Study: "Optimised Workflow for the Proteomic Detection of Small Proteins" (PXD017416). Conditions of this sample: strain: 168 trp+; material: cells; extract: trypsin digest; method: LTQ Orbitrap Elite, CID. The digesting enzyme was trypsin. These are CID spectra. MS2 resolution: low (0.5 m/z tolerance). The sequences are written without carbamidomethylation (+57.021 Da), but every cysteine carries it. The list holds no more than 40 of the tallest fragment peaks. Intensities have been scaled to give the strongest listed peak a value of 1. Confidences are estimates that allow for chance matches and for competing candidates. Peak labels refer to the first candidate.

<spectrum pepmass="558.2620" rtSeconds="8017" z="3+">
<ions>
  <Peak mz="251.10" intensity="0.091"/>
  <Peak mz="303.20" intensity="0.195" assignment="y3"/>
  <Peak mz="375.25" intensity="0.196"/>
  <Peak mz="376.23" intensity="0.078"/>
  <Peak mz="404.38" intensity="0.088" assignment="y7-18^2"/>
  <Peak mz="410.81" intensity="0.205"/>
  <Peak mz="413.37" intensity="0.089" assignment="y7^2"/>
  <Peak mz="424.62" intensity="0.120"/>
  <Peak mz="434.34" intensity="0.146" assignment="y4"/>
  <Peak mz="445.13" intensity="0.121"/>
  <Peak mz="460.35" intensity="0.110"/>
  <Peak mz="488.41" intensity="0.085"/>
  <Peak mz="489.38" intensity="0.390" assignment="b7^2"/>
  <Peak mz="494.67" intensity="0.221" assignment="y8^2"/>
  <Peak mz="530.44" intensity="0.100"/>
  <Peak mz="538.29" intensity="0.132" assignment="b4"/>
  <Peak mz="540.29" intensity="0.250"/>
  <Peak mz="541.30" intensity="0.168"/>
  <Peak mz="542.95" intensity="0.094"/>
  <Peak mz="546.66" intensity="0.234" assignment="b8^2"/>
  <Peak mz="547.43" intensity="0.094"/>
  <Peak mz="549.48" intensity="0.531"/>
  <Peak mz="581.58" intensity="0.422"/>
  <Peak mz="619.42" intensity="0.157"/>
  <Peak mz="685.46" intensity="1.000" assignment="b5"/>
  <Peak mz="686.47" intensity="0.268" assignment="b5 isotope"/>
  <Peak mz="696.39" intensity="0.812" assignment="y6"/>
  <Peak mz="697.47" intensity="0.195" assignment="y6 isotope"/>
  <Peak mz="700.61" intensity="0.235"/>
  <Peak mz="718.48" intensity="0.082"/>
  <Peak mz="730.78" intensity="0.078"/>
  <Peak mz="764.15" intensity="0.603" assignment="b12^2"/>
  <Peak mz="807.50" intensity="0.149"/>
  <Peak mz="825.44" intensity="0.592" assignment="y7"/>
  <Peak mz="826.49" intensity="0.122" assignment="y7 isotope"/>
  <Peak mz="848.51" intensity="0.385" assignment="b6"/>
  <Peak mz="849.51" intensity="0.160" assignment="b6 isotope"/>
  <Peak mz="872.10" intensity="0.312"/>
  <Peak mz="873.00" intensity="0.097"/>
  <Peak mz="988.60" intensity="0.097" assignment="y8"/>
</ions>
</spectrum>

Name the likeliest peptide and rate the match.
KFFDFYEDFMGVK
Probability correct: 0.99

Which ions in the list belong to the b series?
b4, b5, b6, b7, b8 and b12.